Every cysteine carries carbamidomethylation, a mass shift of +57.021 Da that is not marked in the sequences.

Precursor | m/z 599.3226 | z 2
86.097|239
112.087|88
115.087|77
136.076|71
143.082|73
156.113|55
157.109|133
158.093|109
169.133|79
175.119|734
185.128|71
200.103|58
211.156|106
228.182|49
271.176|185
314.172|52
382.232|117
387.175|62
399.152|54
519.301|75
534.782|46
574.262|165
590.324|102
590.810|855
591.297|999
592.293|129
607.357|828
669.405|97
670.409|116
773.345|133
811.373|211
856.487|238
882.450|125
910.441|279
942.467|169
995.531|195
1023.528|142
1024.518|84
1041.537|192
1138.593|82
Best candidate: RVGYDYGVIR
Confidence in the match: confident, 99%
Precursor error: +0.4 ppm; Intensity explained: 63%; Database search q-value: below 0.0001; Measured neutral mass: 1196.631 Da; Residues whose order the peaks leave open: G3-D5, Y6-G7
Explained peaks: immonium L/I at 86.097, immonium R-17 at 112.087, immonium Y at 136.076, y1-18 at 157.109, y1-17 at 158.093, y1 at 175.119, a2 at 228.182, y2-17 at 271.176, b5-17 at 574.262, p-17^2 at 590.810, y5 at 607.357, b7 at 811.373, a8 at 882.450, b8 at 910.441, y8 at 942.467, a9 at 995.531, b9 at 1023.528, y9-17 at 1024.518, y9 at 1041.537

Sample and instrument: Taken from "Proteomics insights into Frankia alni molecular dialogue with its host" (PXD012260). Sample origin: Frankia alni ACN14a. Recorded for this sample: strain: ACN14a. The digestion used trypsin. Instrument used: Q Exactive.